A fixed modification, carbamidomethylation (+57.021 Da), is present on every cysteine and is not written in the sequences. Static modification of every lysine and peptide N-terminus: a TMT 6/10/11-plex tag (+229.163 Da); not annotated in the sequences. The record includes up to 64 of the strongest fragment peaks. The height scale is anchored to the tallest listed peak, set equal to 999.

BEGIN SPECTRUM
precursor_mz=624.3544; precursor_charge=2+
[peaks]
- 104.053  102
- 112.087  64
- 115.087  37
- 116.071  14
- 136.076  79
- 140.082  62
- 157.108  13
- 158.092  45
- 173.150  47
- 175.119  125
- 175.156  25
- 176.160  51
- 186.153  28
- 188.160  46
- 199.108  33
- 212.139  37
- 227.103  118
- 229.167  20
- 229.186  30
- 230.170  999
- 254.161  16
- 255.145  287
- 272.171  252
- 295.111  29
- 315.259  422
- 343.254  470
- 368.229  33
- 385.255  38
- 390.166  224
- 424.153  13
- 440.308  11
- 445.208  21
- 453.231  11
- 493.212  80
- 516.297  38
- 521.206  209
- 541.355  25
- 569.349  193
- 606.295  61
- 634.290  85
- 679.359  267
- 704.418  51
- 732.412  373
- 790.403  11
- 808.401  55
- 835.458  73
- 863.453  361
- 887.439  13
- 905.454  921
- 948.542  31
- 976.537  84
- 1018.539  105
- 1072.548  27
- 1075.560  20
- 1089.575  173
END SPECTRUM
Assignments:
y1 175.119
y2 272.171
y3 385.255
y4 516.297
y5 679.359
y6 808.401
y7 905.454
y7 2+ 453.231
b1 343.254
b2 440.308
b3 569.349
b4 732.412
b5 863.453
b6 976.537
y1-H2O 157.108
y1-NH3 158.092
y2-H2O 254.161
y2-NH3 255.145
y3-NH3 368.229
y7-H2O 887.439
a1 315.259
a3 541.355
a4 704.418
a5 835.458
a6 948.542
int PE-CO 199.108
int PE 227.103
int YM 295.111
int PEY 390.166
int EYM 424.153
int PEYM 521.206
int PEYMI 634.290
imm M 104.053
imm R-NH3 112.087
imm Y 136.076
whole tag 230.170
Candidate sequences:
- LPEYMIPR (0.99)
Modified residues: only the fixed ones
Monoisotopic mass: 1246.6947 Da
Precursor error: -0.3 ppm
Bonds covered: 7 of 7

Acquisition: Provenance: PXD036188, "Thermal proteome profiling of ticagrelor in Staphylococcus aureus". Origin (species): Staphylococcus aureus. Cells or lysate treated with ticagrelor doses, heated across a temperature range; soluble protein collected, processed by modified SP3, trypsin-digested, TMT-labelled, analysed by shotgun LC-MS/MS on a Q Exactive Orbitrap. The sample: tmt mix: ticagrelor doses and temperatures (2D thermal proteome profiling). Digestion protease: trypsin. Acquisition instrument: Q Exactive.